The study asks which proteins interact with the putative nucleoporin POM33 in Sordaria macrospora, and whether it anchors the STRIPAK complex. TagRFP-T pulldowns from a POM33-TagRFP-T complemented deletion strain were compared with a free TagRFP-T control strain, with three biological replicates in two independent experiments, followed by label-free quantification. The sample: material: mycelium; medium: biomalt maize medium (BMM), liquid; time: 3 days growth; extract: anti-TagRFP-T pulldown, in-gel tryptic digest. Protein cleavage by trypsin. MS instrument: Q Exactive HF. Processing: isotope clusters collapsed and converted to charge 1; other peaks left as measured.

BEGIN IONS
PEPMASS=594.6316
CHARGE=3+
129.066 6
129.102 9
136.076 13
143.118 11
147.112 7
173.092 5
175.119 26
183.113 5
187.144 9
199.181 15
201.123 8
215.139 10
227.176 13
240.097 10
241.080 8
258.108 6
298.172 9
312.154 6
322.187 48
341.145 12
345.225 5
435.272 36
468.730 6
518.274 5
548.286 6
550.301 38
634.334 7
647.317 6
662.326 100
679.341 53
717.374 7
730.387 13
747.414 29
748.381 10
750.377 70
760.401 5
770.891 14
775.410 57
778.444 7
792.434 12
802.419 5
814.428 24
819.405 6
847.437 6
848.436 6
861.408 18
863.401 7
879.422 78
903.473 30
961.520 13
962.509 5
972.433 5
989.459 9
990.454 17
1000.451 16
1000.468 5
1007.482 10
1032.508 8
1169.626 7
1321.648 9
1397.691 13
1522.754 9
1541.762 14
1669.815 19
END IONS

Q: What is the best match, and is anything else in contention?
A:
- IAHPENLQEAEDLFR (prob. 0.99)

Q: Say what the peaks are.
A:
* 662.326 = b6
* 879.422 = y7
* 750.377 = y6
* 775.410 = b7
* 679.341 = y5
* 322.187 = b3
* 550.301 = y4
* 435.272 = y3
* 903.473 = b8
* 747.414 = a7
* 175.119 = y1
* 861.408 = y7-H2O
* 990.454 = y8-NH3
* 341.145 = int PEN
* 240.097 = int QE-H2O
* 1007.482 = y8
* 1032.508 = b9
* 634.334 = a6
* 548.286 = b5
* 258.108 = int QE

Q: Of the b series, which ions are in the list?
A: b3, b5, b6, b7, b8 and b9.